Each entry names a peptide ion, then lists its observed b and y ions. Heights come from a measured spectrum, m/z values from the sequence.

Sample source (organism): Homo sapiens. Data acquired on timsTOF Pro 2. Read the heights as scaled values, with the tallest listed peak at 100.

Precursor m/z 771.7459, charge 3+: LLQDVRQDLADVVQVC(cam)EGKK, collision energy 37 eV
332.23 53 "y3"
355.23 73 "b3"
424.72 100 "y7(2+)"
484.76 68 "b8(2+)"
523.79 83 "y9(2+)"
569.33 81 "b5"
576.82 63 "b10(2+)"
621.30 36 "y5"
634.34 35 "b11(2+)"
683.87 15 "b12(2+)"
720.37 52 "y6"
725.43 59 "b6"
797.43 65 "b14(2+)"
848.43 75 "y7"
853.49 17 "b7"
872.95 96 "y15(2+)"
922.49 43 "y16(2+)"
947.50 68 "y8"
968.52 32 "b8"
980.00 43 "y17(2+)"
991.50 67 "b17(2+)"
1046.57 47 "y9"
1081.60 49 "b9"
1152.64 21 "b10"
1161.59 65 "y10"
1232.63 71 "y11"
1267.66 13 "b11"
1366.73 52 "b12"
1465.80 33 "b13"

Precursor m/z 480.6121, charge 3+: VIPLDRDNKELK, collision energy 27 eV
260.20 19 "y2"
389.24 12 "y3"
451.76 25 "y7(2+)"
517.33 17 "y4"
538.32 18 "b5"
565.81 29 "y9(2+)"
614.34 100 "y10(2+)"
631.38 15 "y5"
647.36 15 "b11(2+)"
670.88 36 "y11(2+)"
809.45 18 "b7"
1017.53 18 "y8"
1130.62 11 "y9"

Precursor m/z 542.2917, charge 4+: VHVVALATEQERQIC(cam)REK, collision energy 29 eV
237.13 43 "b2"
336.20 22 "b3"
417.22 56 "y6(2+)"
432.26 23 "y3"
435.27 27 "b4"
495.27 26 "y7(2+)"
506.31 69 "b5"
559.79 16 "y8(2+)"
592.29 18 "y4"
619.39 100 "b6"
623.82 36 "y9(2+)"
667.36 24 "b12(2+)"
688.34 47 "y10(2+)"
690.43 12 "b7"
705.37 33 "y5"
738.86 42 "y11(2+)"
774.38 29 "y12(2+)"
791.48 30 "b8"
830.93 57 "y13(2+)"
866.44 23 "y14(2+)"
915.98 46 "y15(2+)"

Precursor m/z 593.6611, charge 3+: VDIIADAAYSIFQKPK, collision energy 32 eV
244.17 42 "y2"
328.19 17 "b3"
372.26 45 "y3"
424.26 43 "y7(2+)"
441.27 27 "b4"
500.32 32 "y4"
512.31 28 "b5"
541.31 18 "y9(2+)"
576.82 51 "y10(2+)"
634.34 37 "y11(2+)"
647.39 77 "y5"
669.86 100 "y12(2+)"
698.37 36 "b7"
726.40 96 "y13(2+)"
760.47 36 "y6"
769.41 33 "b8"
782.94 55 "y14(2+)"
816.94 57 "b15(2+)"
840.45 60 "y15(2+)"
847.50 41 "y7"
1010.57 49 "y8"
1081.60 18 "y9"
1132.59 33 "b11"
1152.64 11 "y10"
1267.67 24 "y11"
1338.71 9 "y12"

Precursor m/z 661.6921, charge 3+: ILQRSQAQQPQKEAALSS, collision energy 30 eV
355.23 23 "b3"
363.72 10 "b6(2+)"
463.26 30 "b8(2+)"
465.75 32 "y9(2+)"
511.34 14 "b4"
527.29 13 "b9(2+)"
529.78 40 "y10(2+)"
598.37 13 "b5"
693.35 22 "y13(2+)"
705.38 18 "y7"
726.43 28 "b6"
768.42 28 "b13(2+)"
797.46 18 "b7"
803.94 58 "b14(2+)"
839.46 54 "b15(2+)"
878.95 17 "y16(2+)"
896.00 100 "b16(2+)"
925.52 12 "b8"
930.49 25 "y9"
939.51 35 "b17(2+)"
1053.58 36 "b9"
1058.55 13 "y10"
1278.69 8 "b11"

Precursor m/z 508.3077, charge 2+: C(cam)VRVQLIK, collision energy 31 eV
260.20 35 "y2"
373.28 22 "y3"
416.21 6 "b3"
515.28 38 "b4"
643.33 80 "b5"
756.42 100 "b6"
756.51 6 "y6"
869.50 67 "b7"

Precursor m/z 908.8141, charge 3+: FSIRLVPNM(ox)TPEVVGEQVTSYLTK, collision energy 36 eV
248.16 80 "y2"
464.27 13 "b8(2+)"
524.31 15 "y4"
534.78 63 "y9(2+)"
537.79 57 "b9(2+)"
588.32 53 "b10(2+)"
611.34 28 "y5"
612.83 49 "y11(2+)"
617.38 22 "b5"
701.36 47 "b12(2+)"
712.39 44 "y6"
716.45 74 "b6"
750.90 77 "b13(2+)"
775.41 62 "y14(2+)"
800.43 68 "b14(2+)"
811.46 46 "y7"
825.93 64 "y15(2+)"
828.94 43 "b15(2+)"
927.54 29 "b8"
939.51 29 "y8"
1005.00 51 "y18(2+)"
1007.03 58 "b18(2+)"
1068.56 70 "y9"
1074.58 12 "b9"
1125.58 100 "y10"
1175.62 18 "b10"
1182.60 43 "b21(2+)"
1224.65 34 "y11"
1323.72 74 "y12"
1549.81 25 "y14"
1599.86 26 "b14"